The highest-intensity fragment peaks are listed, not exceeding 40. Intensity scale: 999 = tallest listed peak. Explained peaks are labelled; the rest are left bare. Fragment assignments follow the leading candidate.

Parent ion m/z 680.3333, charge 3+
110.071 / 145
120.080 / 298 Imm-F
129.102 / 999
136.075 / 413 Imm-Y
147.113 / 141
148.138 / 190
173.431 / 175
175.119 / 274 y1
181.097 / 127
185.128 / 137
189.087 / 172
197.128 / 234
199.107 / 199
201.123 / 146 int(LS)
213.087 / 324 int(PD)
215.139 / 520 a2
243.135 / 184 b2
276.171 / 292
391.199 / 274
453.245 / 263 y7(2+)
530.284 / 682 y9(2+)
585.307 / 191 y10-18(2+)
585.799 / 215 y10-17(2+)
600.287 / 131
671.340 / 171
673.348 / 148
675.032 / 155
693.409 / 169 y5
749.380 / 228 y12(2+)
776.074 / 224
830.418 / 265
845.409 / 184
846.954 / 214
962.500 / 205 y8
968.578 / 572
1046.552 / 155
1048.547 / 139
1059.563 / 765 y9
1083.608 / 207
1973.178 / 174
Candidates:
#1 ELSPDFYQPGPDYVKQR [probable]
Mods: none
Elemental formula: C93H135N23O29
Error: -0.8 ppm
Intensity explained: 46%
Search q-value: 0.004
From protein: Junctophilin-1 (JPH1, Q9HDC5)
Location: 411-427
Taxon: Homo sapiens
Observed mass: 2037.978 Da
Residues the ladder does not order: E1-L2, S3-D5, F6-Q8, P11-D12, Y13-Q16

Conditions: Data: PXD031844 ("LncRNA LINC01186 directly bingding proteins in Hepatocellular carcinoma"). The sample is from Homo sapiens. Experimental condition: strain: HepG2; material: cell lysate; extract: RNA pulldown, in-gel tryptic digest. The proteins underwent trypsin digestion. Setup: Orbitrap Fusion, HCD.